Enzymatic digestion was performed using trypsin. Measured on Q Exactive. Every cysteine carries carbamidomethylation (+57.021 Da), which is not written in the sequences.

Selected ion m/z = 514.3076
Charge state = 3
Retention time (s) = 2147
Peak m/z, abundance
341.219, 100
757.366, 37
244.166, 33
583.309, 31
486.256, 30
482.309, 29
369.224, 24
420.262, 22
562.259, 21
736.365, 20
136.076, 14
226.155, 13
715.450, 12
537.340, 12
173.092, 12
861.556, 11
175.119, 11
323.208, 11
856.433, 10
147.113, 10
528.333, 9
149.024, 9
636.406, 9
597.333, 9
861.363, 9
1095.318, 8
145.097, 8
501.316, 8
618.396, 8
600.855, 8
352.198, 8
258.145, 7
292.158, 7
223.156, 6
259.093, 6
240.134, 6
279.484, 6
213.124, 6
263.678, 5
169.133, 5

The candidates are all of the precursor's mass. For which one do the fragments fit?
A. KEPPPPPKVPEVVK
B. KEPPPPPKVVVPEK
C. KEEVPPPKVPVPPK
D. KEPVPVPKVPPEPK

KEEVPPPKVPVPPK (C). Matched ions (b and y): 2 for A, 2 for B, 12 for C and 3 for D.

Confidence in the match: 0.99
Peak annotations:
147.113 → y1
226.155 → y2-H2O
240.134 → b2-H2O
244.166 → y2
258.145 → b2
259.093 → internal-EE
292.158 → b5++
323.208 → y3-H2O
341.219 → y3
420.262 → internal-PPPK
486.256 → b4
528.333 → y10++
537.340 → y5
583.309 → b5
600.855 → b11++
618.396 → internal-PPKVPV
636.406 → y6
861.556 → y8